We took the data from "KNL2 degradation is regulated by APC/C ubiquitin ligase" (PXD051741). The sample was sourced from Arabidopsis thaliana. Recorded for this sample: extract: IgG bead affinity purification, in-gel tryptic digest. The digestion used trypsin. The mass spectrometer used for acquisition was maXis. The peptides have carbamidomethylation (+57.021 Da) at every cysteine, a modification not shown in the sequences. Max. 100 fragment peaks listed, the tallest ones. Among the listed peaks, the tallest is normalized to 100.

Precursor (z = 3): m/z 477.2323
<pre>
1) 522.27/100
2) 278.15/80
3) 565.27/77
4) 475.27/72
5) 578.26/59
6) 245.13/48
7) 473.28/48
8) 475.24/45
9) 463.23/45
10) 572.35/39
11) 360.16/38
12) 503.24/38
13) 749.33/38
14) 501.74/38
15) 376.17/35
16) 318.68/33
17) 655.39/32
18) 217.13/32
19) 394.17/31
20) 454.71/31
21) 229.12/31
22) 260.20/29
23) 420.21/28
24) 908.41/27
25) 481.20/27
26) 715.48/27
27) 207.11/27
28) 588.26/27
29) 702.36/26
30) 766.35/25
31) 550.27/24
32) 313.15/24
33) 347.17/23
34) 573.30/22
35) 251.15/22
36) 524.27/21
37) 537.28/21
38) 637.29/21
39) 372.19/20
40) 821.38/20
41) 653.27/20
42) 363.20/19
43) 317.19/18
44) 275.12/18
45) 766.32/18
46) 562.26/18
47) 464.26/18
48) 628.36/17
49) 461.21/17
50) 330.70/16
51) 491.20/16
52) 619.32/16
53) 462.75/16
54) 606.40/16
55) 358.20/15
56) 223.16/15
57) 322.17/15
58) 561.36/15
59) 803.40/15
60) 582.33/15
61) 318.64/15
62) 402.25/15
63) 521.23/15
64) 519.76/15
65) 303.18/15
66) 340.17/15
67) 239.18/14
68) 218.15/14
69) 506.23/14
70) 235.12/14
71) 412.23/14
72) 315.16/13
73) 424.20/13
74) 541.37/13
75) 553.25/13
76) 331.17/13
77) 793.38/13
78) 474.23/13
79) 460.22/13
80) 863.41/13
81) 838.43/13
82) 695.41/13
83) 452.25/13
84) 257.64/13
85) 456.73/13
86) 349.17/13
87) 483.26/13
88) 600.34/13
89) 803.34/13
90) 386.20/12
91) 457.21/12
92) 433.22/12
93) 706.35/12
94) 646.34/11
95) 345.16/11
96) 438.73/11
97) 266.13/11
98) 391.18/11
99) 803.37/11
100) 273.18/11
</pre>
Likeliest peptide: SDKPHVEDPFMK (0.99)
Molecular formula: C63H96N16O20S
Monoisotopic mass: 1428.6708 Da
Precursor mass error: +3.0 ppm
Matched intensity: 32%
Neutral mass: 1428.675 Da
Order taken from the database: S1-K3, M11-K12
Peaks accounted for: 278.15 (y2), 522.27 (y4), 637.29 (y5), 766.35 (y6), 501.74 (y8 2+), 550.27 (y9 2+), 565.27 (b5), 793.38 (b7), 908.41 (b8), 454.71 (b8 2+), 503.24 (b9 2+), 313.15 (b3-H2O), 646.34 (b6-H2O), 537.28 (a5), 360.16 (internal DPF), 376.17 (internal PFM), 463.23 (internal PHVE), 481.20 (internal HVED), 578.26 (internal PHVED)